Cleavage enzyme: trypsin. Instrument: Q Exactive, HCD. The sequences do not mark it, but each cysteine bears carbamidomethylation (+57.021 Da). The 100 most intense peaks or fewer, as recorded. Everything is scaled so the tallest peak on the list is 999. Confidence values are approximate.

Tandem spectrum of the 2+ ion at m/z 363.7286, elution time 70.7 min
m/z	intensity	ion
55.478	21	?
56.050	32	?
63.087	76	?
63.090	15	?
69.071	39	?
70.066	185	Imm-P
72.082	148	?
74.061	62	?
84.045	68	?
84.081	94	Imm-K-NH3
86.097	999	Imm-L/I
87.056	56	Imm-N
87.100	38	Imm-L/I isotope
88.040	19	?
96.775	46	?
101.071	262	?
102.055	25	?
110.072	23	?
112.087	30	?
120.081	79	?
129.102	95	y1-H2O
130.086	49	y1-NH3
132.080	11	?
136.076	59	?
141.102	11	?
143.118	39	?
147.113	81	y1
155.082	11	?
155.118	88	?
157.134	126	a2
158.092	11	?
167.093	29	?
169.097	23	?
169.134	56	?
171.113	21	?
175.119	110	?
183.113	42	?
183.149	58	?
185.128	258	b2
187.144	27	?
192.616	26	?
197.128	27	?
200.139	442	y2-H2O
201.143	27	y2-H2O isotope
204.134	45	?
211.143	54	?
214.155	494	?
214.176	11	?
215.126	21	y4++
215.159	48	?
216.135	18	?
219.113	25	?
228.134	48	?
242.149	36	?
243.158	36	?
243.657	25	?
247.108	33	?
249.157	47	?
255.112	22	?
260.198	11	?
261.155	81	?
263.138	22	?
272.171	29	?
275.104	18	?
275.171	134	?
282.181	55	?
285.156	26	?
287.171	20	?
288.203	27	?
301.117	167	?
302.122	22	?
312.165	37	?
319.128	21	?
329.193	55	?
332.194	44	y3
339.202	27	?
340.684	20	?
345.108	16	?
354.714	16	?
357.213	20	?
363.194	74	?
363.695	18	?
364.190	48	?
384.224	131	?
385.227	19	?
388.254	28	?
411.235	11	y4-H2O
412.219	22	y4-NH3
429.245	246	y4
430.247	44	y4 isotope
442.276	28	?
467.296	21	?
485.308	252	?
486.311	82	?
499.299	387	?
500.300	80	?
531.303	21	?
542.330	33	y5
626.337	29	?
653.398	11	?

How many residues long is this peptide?
Peptide length = 7 residues.

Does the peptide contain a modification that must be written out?
No.

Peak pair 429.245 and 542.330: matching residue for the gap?
Between the peaks lies a gap of 113.085, matching leucine or isoleucine (L/I), for which the residue mass is 113.084.

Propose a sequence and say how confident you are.
ALLPNAK
Match probability: 0.90